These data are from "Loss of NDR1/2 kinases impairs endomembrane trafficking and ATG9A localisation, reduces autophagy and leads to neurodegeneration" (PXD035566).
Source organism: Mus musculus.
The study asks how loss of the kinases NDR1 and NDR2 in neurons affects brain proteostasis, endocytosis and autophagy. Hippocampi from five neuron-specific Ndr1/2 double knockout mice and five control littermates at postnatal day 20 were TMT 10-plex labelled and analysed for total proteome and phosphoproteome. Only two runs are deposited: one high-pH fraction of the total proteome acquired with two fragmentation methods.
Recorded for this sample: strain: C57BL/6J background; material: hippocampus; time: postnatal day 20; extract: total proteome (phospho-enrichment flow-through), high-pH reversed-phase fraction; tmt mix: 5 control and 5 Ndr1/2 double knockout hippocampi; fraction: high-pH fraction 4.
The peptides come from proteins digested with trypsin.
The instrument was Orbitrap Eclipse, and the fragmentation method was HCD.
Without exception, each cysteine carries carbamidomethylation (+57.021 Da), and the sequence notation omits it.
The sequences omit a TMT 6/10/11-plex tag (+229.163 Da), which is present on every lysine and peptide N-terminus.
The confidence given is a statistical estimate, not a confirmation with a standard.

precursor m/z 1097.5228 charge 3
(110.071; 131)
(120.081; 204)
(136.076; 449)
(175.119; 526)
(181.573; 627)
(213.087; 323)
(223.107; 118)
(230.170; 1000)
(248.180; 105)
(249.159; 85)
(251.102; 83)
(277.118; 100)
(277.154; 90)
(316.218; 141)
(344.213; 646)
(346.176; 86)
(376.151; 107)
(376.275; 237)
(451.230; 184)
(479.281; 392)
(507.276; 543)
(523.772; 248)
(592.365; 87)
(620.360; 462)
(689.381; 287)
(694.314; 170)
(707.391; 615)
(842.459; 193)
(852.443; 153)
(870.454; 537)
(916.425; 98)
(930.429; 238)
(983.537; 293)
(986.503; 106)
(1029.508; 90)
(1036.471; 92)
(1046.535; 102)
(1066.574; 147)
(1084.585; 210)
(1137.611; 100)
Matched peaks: 230.170 (cleaved tag) | 344.213 (b1) | 707.391 (b4) | 507.276 (b2) | 870.454 (b5) | 175.119 (y1) | 620.360 (b3) | 136.076 (imm. Y) | 479.281 (a2) | 213.087 (PD internal) | 983.537 (b6) | 689.381 (b4-H2O) | 1084.585 (b7) | 120.081 (imm. F) | 842.459 (a5) | 451.230 (y3) | 694.314 (y5) | 852.443 (b5-H2O) | 1066.574 (b7-H2O) | 316.218 (a1) | 223.107 (SY-CO internal) | 376.151 (PDY internal) | 1046.535 (y8-CH4SO) | 1137.611 (b8-H2O) | 277.118 (FE internal) | 277.154 (YL internal) | 592.365 (a3) | 249.159 (YL-CO internal) | 251.102 (SY internal)
Possible peptides: {"NYLSYLTAPDYSAFETDIM[Oxidation]RNEFER": 0.90}
Modifications: oxidation on M19; Monoisotopic mass: 3289.5440 Da; Error: +0.8 ppm; Cleavages seen: 10 of 24; Protein: Pre-mRNA-splicing factor SPF27 (Bcas2, Q9D287); Protein positions: 48-72; Species: Mus musculus; Precursor neutral mass: 3289.547 Da